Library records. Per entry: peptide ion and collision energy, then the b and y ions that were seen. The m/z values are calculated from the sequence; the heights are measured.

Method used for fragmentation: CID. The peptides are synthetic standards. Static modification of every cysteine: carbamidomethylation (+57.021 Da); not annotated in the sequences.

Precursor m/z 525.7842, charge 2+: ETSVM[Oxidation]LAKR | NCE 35
peak 175.119 32 (y1)
peak 231.098 10 (b2)
peak 303.214 26 (y2)
peak 318.130 13 (b3)
peak 367.223 19 (y6++)
peak 374.251 39 (y3)
peak 410.739 97 (y7++)
peak 417.198 6 (b4)
peak 438.728 10 (b8++)
peak 461.263 100 (y8++)
peak 487.335 55 (y4)
peak 634.370 68 (y5)
peak 677.317 3 (b6)
peak 733.439 19 (y6)
peak 748.355 6 (b7)
peak 820.471 45 (y7)
peak 876.450 6 (b8)

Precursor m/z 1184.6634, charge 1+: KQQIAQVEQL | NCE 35
peak 385.219 2 (b3)
peak 498.303 11 (b4)
peak 569.341 22 (b5)
peak 616.330 3 (y5)
peak 687.367 3 (y6)
peak 697.399 27 (b6)
peak 796.468 96 (b7)
peak 800.451 5 (y7)
peak 925.510 88 (b8)
peak 928.510 8 (y8)
peak 1053.569 100 (b9)
peak 1056.568 12 (y9)

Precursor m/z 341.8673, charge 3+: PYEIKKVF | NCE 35
peak 166.086 8 (y1)
peak 261.123 15 (b2)
peak 265.155 3 (y2)
peak 317.718 100 (y5++)
peak 380.224 6 (b6++)
peak 382.239 2 (y6++)
peak 390.166 27 (b3)
peak 393.250 6 (y3)
peak 429.758 9 (b7++)
peak 463.771 34 (y7++)
peak 503.250 2 (b4)
peak 521.345 4 (y4)
peak 634.429 2 (y5)

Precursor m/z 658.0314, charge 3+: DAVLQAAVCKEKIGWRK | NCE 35
peak 187.071 2 (b2)
peak 286.140 12 (b3)
peak 330.203 1 (y5++)
peak 394.250 2 (y6++)
peak 399.224 7 (b4)
peak 458.772 1 (y7++)
peak 489.293 2 (y3)
peak 527.282 3 (b5)
peak 528.779 2 (b10++)
peak 546.315 10 (y4)
peak 593.300 2 (b11++)
peak 598.320 4 (b6)
peak 602.835 5 (y9++)
peak 652.369 5 (y10++)
peak 669.357 1 (b7)
peak 687.887 21 (y11++)
peak 713.890 2 (b13++)
peak 723.406 57 (y12++)
peak 742.401 2 (b14++)
peak 768.425 2 (b8)
peak 787.494 68 (y6)
peak 835.440 9 (b15++)
peak 843.977 100 (y14++)
peak 893.511 19 (y15++)
peak 913.491 7 (b16++)
peak 916.536 3 (y7)
peak 928.456 1 (b9)
peak 1056.551 1 (b10)
peak 1185.593 2 (b11)

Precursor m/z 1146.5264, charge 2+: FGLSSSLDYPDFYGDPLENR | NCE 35
peak 418.204 2 (y3)
peak 492.245 1 (b5)
peak 579.277 1 (b6)
peak 613.278 3 (y10++)
peak 628.341 44 (y5)
peak 692.361 3 (b7)
peak 743.368 5 (y6)
peak 800.390 22 (y7)
peak 807.388 11 (b8)
peak 944.423 3 (y16++)
peak 963.453 21 (y8)
peak 970.452 26 (b9)
peak 987.939 4 (y17++)
peak 1044.481 3 (y18++)
peak 1110.521 16 (y9)
peak 1182.531 4 (b11)
peak 1225.548 1 (y10)
peak 1322.601 100 (y11)
peak 1329.600 3 (b12)
peak 1485.664 30 (y12)
peak 1492.663 12 (b13)
peak 1549.685 2 (b14)
peak 1600.691 17 (y13)
peak 1664.712 22 (b15)
peak 1713.776 6 (y14)
peak 1800.807 6 (y15)
peak 1874.848 3 (b17)
peak 1887.840 1 (y16)

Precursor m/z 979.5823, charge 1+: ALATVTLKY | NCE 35
peak 310.176 12 (y2)
peak 357.213 10 (b4)
peak 423.260 20 (y3)
peak 456.282 12 (b5)
peak 524.308 54 (y4)
peak 557.329 34 (b6)
peak 623.376 17 (y5)
peak 670.413 54 (b7)
peak 724.424 22 (y6)
peak 795.461 15 (y7)
peak 798.508 100 (b8)